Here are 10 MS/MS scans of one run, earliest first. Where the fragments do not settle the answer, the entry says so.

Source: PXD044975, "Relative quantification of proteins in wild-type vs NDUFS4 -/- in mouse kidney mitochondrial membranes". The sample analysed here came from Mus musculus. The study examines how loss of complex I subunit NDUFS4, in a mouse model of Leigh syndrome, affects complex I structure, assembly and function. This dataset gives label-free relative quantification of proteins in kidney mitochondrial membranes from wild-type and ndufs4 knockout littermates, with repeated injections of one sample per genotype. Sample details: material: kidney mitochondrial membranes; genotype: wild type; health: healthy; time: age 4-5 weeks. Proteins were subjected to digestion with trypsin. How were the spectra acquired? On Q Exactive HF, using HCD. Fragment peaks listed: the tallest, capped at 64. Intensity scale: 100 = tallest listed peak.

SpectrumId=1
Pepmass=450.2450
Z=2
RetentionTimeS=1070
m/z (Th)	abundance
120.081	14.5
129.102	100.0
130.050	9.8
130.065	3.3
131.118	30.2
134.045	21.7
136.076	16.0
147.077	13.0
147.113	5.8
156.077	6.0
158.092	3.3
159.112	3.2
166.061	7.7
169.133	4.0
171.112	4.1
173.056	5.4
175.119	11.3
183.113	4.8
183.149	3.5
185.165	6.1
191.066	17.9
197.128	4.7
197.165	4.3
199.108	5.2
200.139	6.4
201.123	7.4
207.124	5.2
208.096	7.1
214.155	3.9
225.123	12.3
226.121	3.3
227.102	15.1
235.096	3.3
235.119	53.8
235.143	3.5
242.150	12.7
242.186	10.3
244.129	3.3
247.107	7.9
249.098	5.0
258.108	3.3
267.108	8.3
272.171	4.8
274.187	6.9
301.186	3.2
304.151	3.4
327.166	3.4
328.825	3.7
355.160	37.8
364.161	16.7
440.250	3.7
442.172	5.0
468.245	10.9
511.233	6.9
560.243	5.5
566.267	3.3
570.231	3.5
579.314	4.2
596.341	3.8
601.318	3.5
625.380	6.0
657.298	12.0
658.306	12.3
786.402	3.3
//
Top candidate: LKPEQLGD
Estimated confidence: medium
Peaks accounted for: [(134.045, "y1"), (191.066, "y2"), (658.306, "y6"), (242.186, "b2"), (173.056, "y2-H2O"), (579.314, "b5-NH3"), (596.341, "b5"), (304.151, "y3"), (786.402, "y7")]

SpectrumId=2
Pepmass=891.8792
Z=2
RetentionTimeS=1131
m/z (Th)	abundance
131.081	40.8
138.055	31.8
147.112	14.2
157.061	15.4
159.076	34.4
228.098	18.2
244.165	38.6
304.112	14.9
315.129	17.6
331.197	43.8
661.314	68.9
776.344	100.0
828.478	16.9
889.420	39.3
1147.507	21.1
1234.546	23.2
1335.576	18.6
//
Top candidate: SASSDTSEELN(deam)SQDSPK
Estimated confidence: high
Theoretical neutral mass: 1781.7439 Da
Peaks accounted for: [(776.344, "y7"), (661.314, "y6"), (331.197, "y3"), (131.081, "a2"), (889.420, "y8"), (244.165, "y2"), (159.076, "b2"), (1234.546, "y11"), (1147.507, "y10"), (1335.576, "y12"), (228.098, "b3-H2O"), (315.129, "b4-H2O"), (304.112, "int. SDT"), (147.112, "y1")]

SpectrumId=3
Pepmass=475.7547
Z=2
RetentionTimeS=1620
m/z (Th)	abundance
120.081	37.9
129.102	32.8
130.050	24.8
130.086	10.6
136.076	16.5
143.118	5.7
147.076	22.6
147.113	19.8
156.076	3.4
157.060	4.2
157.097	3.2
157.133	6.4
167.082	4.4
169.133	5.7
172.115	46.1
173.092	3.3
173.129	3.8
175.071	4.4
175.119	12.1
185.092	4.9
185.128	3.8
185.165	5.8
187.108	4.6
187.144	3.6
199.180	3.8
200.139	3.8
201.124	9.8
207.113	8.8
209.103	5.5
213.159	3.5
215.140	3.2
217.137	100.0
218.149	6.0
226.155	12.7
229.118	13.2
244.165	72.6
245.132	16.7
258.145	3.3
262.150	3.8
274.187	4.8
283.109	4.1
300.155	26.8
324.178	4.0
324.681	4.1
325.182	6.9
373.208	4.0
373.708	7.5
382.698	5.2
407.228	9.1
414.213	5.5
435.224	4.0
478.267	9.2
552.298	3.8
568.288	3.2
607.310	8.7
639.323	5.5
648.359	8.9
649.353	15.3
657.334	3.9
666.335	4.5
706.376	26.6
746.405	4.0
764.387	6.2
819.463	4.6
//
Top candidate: MIVEAYPK
Estimated confidence: high
Theoretical neutral mass: 949.4943 Da
Peaks accounted for: [(217.137, "a2"), (244.165, "y2"), (129.102, "y1-H2O"), (300.155, "int. VEA"), (706.376, "y6"), (147.113, "y1"), (245.132, "b2"), (136.076, "immonium Y"), (226.155, "y2-H2O"), (130.086, "y1-NH3"), (478.267, "y4"), (407.228, "y3"), (607.310, "y5"), (819.463, "y7")]

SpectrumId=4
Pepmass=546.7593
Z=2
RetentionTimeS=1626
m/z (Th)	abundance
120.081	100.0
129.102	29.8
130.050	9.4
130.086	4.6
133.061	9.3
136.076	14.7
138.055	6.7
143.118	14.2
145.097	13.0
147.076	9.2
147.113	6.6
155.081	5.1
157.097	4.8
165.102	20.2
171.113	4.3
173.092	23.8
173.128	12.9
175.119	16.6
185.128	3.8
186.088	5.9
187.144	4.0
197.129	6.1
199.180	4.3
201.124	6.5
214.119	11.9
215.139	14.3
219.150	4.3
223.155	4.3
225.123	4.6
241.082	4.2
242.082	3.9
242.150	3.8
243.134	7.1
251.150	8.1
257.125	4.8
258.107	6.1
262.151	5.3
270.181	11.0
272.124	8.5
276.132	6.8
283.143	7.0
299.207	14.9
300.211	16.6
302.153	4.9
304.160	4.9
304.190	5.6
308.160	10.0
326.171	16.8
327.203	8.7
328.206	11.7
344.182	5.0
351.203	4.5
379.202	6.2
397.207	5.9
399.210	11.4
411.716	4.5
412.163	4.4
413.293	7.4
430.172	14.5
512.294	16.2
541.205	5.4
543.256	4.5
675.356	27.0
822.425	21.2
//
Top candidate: no peptide assigned

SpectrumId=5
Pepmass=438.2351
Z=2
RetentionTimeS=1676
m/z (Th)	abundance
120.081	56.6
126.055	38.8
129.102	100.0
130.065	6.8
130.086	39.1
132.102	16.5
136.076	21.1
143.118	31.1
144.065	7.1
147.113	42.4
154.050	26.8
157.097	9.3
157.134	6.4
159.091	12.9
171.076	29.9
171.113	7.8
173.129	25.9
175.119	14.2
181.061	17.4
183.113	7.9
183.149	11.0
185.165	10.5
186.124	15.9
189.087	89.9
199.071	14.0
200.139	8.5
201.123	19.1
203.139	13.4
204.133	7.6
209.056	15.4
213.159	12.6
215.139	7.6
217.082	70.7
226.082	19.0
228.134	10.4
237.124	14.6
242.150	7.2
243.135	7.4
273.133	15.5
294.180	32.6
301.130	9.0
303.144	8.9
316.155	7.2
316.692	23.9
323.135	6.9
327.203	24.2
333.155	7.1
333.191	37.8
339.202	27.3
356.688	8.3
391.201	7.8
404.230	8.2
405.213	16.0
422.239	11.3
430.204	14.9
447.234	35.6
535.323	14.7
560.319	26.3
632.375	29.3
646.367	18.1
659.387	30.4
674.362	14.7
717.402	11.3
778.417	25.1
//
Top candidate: SEVINWK
Estimated confidence: fairly high
Theoretical neutral mass: 874.4549 Da
Peaks accounted for: [(129.102, "y1-H2O"), (189.087, "a2"), (217.082, "b2"), (147.113, "y1"), (130.086, "y1-NH3"), (333.191, "y2"), (447.234, "y3"), (659.387, "y5"), (560.319, "y4"), (327.203, "int. VIN"), (430.204, "y3-NH3"), (199.071, "b2-H2O"), (159.091, "immonium W")]

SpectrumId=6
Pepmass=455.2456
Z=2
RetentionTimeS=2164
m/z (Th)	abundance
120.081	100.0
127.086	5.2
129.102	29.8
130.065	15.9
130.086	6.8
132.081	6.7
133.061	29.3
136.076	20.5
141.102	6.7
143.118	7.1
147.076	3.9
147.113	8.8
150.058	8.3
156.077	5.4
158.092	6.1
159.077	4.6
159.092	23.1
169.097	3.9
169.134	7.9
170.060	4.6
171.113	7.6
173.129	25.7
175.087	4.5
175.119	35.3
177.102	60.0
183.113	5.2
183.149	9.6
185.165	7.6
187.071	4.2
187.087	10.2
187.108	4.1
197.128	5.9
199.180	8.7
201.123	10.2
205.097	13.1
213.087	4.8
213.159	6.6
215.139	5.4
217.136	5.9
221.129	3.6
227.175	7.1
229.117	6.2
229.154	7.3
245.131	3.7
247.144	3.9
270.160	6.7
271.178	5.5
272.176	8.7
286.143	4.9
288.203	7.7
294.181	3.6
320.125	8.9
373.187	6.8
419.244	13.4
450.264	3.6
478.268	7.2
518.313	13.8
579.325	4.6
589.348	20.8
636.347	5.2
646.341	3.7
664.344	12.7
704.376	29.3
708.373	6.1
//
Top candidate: KYSVWIGG
Estimated confidence: low
Peaks accounted for: [(133.061, "y2"), (159.092, "immonium W"), (136.076, "immonium Y"), (664.344, "b5"), (478.268, "b4"), (636.347, "a5"), (646.341, "b5-H2O")]

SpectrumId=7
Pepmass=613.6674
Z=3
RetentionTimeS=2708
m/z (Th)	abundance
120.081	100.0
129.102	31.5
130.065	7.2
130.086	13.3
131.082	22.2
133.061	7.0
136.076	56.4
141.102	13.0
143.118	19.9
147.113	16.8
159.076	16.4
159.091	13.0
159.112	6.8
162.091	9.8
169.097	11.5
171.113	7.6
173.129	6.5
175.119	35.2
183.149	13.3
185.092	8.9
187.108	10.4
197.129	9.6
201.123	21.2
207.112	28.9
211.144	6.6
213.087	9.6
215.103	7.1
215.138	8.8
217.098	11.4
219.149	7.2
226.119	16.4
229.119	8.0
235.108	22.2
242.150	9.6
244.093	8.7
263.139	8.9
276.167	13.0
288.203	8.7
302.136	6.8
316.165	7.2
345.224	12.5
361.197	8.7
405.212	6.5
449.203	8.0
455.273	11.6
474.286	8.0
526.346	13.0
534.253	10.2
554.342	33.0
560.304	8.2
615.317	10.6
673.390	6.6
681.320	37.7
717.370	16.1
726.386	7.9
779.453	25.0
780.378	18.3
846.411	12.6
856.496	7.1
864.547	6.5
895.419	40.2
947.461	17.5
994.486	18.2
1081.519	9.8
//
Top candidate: RQGIVPAGLTENELWR
Estimated confidence: high
Theoretical neutral mass: 1837.9799 Da
Peaks accounted for: [(175.119, "y1"), (554.342, "b5"), (779.453, "b8"), (947.461, "y7"), (717.370, "y5"), (526.346, "a5"), (159.091, "immonium W"), (846.411, "y6"), (455.273, "b4"), (361.197, "y2"), (474.286, "y3")]

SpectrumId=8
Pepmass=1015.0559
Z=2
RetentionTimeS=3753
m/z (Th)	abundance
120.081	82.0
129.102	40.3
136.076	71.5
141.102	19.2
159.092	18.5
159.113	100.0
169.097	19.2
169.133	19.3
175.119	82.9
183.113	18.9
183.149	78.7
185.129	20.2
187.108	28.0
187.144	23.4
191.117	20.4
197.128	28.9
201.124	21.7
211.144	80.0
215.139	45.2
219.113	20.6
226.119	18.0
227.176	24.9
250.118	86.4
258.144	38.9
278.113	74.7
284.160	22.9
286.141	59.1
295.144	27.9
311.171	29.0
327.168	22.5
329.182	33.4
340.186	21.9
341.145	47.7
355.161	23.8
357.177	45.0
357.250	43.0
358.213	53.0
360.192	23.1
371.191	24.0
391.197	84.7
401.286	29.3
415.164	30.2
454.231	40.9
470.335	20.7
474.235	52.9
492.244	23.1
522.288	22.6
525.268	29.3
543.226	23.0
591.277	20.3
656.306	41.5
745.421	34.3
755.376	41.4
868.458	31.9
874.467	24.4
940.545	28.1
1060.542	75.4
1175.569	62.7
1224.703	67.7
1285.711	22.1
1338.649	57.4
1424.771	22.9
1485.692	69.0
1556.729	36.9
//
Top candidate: NYLTLEAPGMEQIVLPIK
Estimated confidence: fairly high
Theoretical neutral mass: 2028.0965 Da
Peaks accounted for: [(250.118, "a2"), (391.197, "b3"), (278.113, "b2"), (136.076, "immonium Y"), (1224.703, "y11"), (474.235, "b4-H2O"), (357.250, "y3"), (656.306, "int. PGMEQI"), (129.102, "y1-H2O"), (415.164, "int. PGME"), (371.191, "int. EQI"), (355.161, "int. EAPG"), (492.244, "b4"), (543.226, "int. PGMEQ"), (1424.771, "y13"), (470.335, "y4"), (226.119, "int. APG")]

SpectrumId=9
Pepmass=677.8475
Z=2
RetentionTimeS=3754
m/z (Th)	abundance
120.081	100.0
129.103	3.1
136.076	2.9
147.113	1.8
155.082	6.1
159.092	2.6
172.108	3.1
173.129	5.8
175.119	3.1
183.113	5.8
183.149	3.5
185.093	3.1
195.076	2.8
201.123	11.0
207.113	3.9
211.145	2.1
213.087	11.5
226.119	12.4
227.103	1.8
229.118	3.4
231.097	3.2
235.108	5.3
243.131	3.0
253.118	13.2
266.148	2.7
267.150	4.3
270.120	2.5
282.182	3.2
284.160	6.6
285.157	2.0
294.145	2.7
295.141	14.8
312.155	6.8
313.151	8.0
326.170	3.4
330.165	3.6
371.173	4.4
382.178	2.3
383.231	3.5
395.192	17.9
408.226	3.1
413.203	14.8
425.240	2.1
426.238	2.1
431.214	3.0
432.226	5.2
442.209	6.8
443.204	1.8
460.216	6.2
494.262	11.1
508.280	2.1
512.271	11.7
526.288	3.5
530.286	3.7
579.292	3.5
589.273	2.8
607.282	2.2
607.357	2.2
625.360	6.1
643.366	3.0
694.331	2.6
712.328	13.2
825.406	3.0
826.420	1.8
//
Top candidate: ETVTVLPGASFFS
Estimated confidence: high
Theoretical neutral mass: 1353.6816 Da
Peaks accounted for: [(120.081, "immonium F"), (413.203, "b4-H2O"), (253.118, "y2"), (712.328, "y7"), (226.119, "int. PGA"), (512.271, "b5-H2O"), (213.087, "b2-H2O"), (201.123, "int. TV"), (313.151, "int. PGAS"), (312.155, "b3-H2O"), (460.216, "int. PGASF"), (625.360, "b6-H2O"), (155.082, "int. PG"), (183.113, "int. TV-H2O"), (173.129, "int. TV-CO"), (235.108, "y2-H2O"), (530.286, "b5"), (330.165, "b3"), (183.149, "int. LP-CO"), (231.097, "b2"), (431.214, "b4"), (643.366, "b6"), (825.406, "y8"), (382.178, "y3-H2O"), (607.282, "int. PGASFF"), (211.145, "int. LP")]

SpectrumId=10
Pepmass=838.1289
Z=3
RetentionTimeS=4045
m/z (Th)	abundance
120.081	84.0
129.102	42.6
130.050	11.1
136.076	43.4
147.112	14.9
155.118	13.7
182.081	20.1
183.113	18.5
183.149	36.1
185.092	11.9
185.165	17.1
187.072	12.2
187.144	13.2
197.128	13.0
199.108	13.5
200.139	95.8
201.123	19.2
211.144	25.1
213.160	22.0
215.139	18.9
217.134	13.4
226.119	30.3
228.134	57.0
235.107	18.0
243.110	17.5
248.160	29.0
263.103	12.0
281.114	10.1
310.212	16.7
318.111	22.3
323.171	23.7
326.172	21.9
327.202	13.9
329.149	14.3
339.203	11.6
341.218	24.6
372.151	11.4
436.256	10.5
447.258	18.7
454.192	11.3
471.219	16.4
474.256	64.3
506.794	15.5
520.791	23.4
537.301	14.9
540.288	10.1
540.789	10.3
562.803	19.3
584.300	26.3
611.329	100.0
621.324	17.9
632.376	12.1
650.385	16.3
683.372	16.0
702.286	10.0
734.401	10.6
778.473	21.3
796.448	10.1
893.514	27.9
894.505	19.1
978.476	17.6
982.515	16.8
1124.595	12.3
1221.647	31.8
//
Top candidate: LVNQEVLADPLVPPQLTIKDFY
Estimated confidence: fairly high
Theoretical neutral mass: 2511.3625 Da
Peaks accounted for: [(611.329, "y10^2+"), (120.081, "immonium F"), (136.076, "immonium Y"), (1221.647, "y10"), (584.300, "b5"), (323.171, "int. PPQ"), (213.160, "b2"), (326.172, "int. DPL"), (182.081, "y1"), (562.803, "y9^2+"), (185.165, "a2"), (982.515, "b9"), (310.212, "int. PLV"), (471.219, "int. VNQE"), (650.385, "int. PPQLTI"), (683.372, "b6"), (537.301, "int. PPQLT"), (329.149, "y2"), (327.202, "b3"), (1124.595, "y9"), (632.376, "int. PLVPPQ"), (339.203, "int. PQL"), (372.151, "int. NQE"), (436.256, "int. PPQL"), (796.448, "b7")]